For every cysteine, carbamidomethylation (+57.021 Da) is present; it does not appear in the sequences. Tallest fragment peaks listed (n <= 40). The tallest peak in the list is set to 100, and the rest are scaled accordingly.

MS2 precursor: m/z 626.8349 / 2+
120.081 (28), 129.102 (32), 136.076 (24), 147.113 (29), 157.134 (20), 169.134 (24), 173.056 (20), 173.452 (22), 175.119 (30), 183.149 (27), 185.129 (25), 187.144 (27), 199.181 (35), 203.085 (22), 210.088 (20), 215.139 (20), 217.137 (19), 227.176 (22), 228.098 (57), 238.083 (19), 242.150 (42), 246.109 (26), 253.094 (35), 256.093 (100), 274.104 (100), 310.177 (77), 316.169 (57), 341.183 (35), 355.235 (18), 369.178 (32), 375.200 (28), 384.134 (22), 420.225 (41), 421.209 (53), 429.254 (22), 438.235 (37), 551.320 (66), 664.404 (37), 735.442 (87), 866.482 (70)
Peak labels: 129.10 = y1-H2O, 136.08 = immonium Y, 147.11 = y1, 157.13 = internal-AI-CO, 173.06 = b2, 185.13 = internal-AI, 187.14 = internal-TL-CO, 199.18 = internal-IL-CO, 203.09 = internal-MA, 215.14 = internal-TL, 227.18 = internal-IL, 242.15 = internal-LQ, 246.11 = a3, 256.09 = b3-H2O, 274.10 = b3, 310.18 = y2, 316.17 = internal-LMA, 355.24 = internal-ILQ, 369.18 = b4-H2O, 420.23 = y3-H2O, 421.21 = y3-NH3, 429.25 = internal-LMAI, 438.24 = y3, 551.32 = y4, 664.40 = y5, 735.44 = y6, 866.48 = y7
Best hit: DGTLMAILQYK, probability 0.99
Modified residues: none; Molecular formula: C56H93N13O17S; Calculated mass: 1251.6533 Da; Mass error: +1.5 ppm; Protein: MORN repeat protein (HMPREF0397_1313, D5RDM8); Order taken from the database: D1-G2

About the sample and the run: The material is from Fusobacterium nucleatum subsp. nucleatum ATCC 23726. The study maps transcript 5' and 3' ends in Fusobacterium nucleatum and characterises FoxJ, a sigma E-dependent small RNA. Proteomics compared cells overexpressing FoxJ from a plasmid with empty-plasmid controls, by analysis of an excised SDS gel band and by label-free total proteome analysis. Recorded for this sample: strain: ATCC 23726; material: cells; genome: NZ_CP028109.1. Protease: trypsin. Recorded with HCD fragmentation (instrument: Orbitrap Fusion).